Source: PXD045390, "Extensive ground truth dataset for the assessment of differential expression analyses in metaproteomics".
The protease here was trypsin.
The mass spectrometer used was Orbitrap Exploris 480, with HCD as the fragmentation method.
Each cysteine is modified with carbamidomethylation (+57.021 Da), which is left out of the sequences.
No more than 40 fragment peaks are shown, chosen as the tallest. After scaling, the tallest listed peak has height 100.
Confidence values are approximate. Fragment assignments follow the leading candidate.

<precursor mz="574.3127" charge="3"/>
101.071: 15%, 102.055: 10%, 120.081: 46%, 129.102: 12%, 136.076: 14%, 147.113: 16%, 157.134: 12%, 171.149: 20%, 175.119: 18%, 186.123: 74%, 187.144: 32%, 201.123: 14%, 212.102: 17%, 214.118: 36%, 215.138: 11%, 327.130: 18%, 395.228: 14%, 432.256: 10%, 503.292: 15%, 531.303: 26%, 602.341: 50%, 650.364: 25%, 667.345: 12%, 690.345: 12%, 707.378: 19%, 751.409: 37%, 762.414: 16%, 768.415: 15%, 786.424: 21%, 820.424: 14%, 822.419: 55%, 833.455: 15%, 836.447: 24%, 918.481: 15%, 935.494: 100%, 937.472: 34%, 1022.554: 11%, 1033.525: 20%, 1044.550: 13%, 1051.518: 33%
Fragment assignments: y1 = 147.113, y3 = 395.228, y7 = 836.447, y9 = 1022.554, b4 = 531.303, b5 = 602.341, b7 = 786.424, y1-H2O = 129.102, y8-NH3 = 918.481, b7-H2O = 768.415, immonium F = 120.081
Ranking: {"RFLNAPSVNDIVFTK": "probable, 90%"}
Mods: none
Molecular formula: C79H125N21O22
Mass error: -8.4 ppm
Bond coverage: 7 of 14
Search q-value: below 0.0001
Measured neutral mass: 1719.916 Da
Stretches of unproven order: R1-N4, N9-V12, F13-T14